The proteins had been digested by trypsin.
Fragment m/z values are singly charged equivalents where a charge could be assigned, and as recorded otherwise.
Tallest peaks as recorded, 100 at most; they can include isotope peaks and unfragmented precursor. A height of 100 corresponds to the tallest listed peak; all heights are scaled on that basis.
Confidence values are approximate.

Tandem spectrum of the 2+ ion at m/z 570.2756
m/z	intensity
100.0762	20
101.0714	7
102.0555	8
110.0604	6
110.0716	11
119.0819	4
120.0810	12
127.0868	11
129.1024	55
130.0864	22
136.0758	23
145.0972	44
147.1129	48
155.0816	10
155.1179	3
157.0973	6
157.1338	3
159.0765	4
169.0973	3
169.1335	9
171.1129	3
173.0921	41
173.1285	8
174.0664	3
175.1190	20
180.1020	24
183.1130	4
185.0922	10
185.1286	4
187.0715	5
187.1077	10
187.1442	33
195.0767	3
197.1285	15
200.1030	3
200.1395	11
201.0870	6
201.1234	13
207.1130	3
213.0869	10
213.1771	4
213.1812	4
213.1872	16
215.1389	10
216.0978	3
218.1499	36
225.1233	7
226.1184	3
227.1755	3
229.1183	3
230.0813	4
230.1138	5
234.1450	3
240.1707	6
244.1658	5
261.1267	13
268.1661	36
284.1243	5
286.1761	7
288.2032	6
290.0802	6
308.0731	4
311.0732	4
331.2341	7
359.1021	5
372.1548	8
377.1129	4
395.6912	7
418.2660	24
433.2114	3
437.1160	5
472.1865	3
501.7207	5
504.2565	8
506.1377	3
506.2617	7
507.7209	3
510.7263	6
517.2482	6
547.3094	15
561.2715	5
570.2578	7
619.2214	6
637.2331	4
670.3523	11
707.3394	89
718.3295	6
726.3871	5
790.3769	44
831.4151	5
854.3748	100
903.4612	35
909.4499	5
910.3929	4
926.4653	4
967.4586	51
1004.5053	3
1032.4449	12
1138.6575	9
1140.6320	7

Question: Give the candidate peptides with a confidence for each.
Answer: ATLM[+15.9949]C[+57.0215]ESIAK (99%)

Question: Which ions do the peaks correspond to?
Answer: y(7) (854.37), y(6) (707.34), y(1)-H2O (129.10), y(8) (967.46), y(1) (147.11), y(7)-CH4SO (790.38), a(2) (145.10), b(2) (173.09), y(2) (218.15), b(3)-H2O (268.17), y(8)-CH4SO (903.46), int TL-CO (187.14), y(4) (418.27), y(1)-NH3 (130.09), y(5) (547.31), int TL-H2O (197.13), y(2)-NH3 (201.12), int LM[+15.9949] (261.13), y(2)-H2O (200.14), int TL (215.14), b(2)-H2O (155.08), immonium E (102.06), b(3) (286.18), y(3) (331.23), int C[+57.0215]E (290.08), int C[+57.0215]ES-H2O (359.10), int M[+15.9949]C[+57.0215]E (437.12), precursor-H2O^2 (561.27), int C[+57.0215]ES (377.11), int M[+15.9949]C[+57.0215] (308.07), int IA (185.13), y(9)-CH4SO (1004.51), b(4) (433.21), int IA-CO (157.13)

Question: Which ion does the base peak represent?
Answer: The signal at m/z 854.3748 corresponds to y(7), namely the last 7 residues (MCESIAK), charge 1+.

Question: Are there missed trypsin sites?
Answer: None present.

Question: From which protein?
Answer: Uncharacterized protein LOC104237820 (LOC104237820, A0A1U7XE64, Nicotiana sylvestris), residues 291 to 300 (shared; other genes: 2).